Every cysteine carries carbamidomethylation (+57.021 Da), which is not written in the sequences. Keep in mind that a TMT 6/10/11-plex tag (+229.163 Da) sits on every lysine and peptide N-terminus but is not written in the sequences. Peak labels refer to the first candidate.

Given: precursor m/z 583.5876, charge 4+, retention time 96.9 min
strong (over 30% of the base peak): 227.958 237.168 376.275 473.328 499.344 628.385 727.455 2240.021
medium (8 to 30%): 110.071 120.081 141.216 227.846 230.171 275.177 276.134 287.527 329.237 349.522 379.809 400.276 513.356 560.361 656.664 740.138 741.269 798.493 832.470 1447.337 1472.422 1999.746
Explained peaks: 120.081 F immonium, 230.171 tag ion, 237.168 y2²⁺, 276.134 internal QF, 329.237 b1, 376.275 y1, 400.276 b2, 473.328 y2, 499.344 b3, 560.361 y3, 628.385 b4, 727.455 b5, 798.493 b6, 832.470 y6
Candidates, best first: {"VAVEVAEQFIALNGTSPK": "99%"}
Mods: only the fixed ones
Formula: C100[13C]8H177N23[15N]2O31
Precursor error: -1.6 ppm
Backbone bonds with an ion: 10 of 17
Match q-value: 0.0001
Protein match: GH03305p (Phgdh, Q9VKI8)
Protein positions: 298-315

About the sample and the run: The sample was prepared from Drosophila melanogaster. Recorded for this sample: material: embryos; time: 18-24 h after egg laying; extract: anti-HA immunoprecipitation; mixed conditions: BRWD3-HA IP and Oregon-R control IP, 3 replicates each. Proteins were proteolysed with trypsin. These are HCD spectra acquired on Orbitrap Fusion.